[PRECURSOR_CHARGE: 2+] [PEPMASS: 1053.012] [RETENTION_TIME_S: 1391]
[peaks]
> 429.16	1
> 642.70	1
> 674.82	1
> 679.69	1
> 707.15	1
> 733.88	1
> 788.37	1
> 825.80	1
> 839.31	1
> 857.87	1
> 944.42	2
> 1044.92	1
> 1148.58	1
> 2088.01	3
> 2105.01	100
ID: GKVTDVENNPPTAYDETVR, 60%
Observed mass: 2104.009 Da
Fragment ions: y(10) 1148.58 | prec 2105.01

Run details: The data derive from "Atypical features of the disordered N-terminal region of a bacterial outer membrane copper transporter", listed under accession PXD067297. Biological source: Caulobacter vibrioides NA1000. The proteins were cleaved with trypsin. Analysis was carried out on timsTOF Pro.